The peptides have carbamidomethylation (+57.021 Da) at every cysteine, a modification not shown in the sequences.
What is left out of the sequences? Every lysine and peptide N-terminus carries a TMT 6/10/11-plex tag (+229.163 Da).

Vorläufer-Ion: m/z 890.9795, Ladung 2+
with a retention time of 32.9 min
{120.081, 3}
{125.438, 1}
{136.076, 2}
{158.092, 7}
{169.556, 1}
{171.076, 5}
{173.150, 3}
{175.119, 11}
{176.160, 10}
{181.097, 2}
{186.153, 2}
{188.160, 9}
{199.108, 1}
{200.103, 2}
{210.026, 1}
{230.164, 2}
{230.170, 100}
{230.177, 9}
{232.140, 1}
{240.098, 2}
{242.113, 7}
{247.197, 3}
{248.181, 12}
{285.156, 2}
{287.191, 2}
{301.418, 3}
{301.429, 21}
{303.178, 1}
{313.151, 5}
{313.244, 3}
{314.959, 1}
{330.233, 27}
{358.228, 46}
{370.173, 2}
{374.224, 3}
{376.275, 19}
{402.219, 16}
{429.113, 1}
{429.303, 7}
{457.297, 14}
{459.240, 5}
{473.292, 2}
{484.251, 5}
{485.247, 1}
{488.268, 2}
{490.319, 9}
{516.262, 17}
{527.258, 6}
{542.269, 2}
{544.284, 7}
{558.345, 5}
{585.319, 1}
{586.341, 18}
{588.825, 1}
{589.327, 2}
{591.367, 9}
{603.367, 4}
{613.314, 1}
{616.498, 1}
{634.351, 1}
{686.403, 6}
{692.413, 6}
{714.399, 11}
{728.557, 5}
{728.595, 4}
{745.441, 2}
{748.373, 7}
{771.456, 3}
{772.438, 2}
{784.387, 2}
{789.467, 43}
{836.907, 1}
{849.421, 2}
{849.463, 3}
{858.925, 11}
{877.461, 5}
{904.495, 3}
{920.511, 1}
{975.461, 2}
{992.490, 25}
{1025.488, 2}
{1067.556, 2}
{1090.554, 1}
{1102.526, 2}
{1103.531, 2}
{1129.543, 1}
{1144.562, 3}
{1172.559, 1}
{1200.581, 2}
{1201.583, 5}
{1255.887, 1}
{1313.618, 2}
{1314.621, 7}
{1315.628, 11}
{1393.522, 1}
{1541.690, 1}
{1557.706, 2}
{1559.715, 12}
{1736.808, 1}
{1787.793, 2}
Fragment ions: 376.275 = y1 +K; 490.319 = y2 +N; 591.367 = y3 +T; 692.413 = y4 +T; 789.467 = y5 +P; 904.495 = y6 +D; 1067.556 = y7 +Y; 358.228 = b1 +Q; 457.297 = b2 +V; 586.341 = b3 +E; 714.399 = b4 +Q; 877.461 = b5 +Y; 992.490 = b6 +D; 473.292 = y2-NH3; 771.456 = y5-H2O; 772.438 = y5-NH3; 975.461 = b6-NH3; 330.233 = a1; 429.303 = a2; 558.345 = a3; 686.403 = a4; 849.463 = a5; 136.076 = Y immonium; 230.170 = tag ion
Peptide: QVEQYDPTTNK
Estimated probability: 99%
Not ruled out: none
Modified residues: only the fixed ones
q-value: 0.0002
Protein's organism: Mus musculus

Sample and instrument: The sample was obtained from Mus musculus. The sample: run type: fraction series; material: hippocampus; time: 12 months of age; extract: RIPA-insoluble fraction (8 M urea, 2% SDS); tmt mix: wild type and N40K transgenic; fraction: 33. Digestion was done with trypsin. Instrument: Q Exactive HF (fragmentation by HCD).